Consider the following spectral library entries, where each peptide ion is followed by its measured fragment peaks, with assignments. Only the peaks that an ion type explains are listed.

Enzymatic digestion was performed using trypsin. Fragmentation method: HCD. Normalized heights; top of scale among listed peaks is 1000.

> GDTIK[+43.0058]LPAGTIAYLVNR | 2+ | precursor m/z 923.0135
m/z:136.075; rel_int:50; annotation:imm. Y
m/z:169.097; rel_int:80; annotation:internal PA
m/z:175.118; rel_int:167; annotation:y1
m/z:187.144; rel_int:117; annotation:internal TI-CO
m/z:215.138; rel_int:73; annotation:internal TI
m/z:226.117; rel_int:80; annotation:internal PAG
m/z:256.092; rel_int:223; annotation:b3-H2O
m/z:257.196; rel_int:50; annotation:internal IK[+43.0058]-CO
m/z:272.134; rel_int:70; annotation:y2-NH3
m/z:274.102; rel_int:300; annotation:b3
m/z:285.191; rel_int:86; annotation:internal IK[+43.0058]
m/z:289.161; rel_int:60; annotation:y2
m/z:327.165; rel_int:118; annotation:internal PAGT
m/z:348.190; rel_int:60; annotation:internal IAY
m/z:359.191; rel_int:59; annotation:a4
m/z:369.175; rel_int:199; annotation:b4-H2O
m/z:387.186; rel_int:124; annotation:b4
m/z:501.316; rel_int:55; annotation:y4
m/z:511.287; rel_int:104; annotation:internal PAGTIA
m/z:541.263; rel_int:61; annotation:b5-NH3
m/z:735.415; rel_int:65; annotation:y6
m/z:1006.564; rel_int:89; annotation:y9
m/z:1077.596; rel_int:52; annotation:y10
m/z:1156.636; rel_int:55; annotation:y11-H2O
m/z:1157.626; rel_int:73; annotation:y11-NH3
m/z:1174.654; rel_int:1000; annotation:y11
m/z:1287.741; rel_int:185; annotation:y12
Assignment confidence: 90%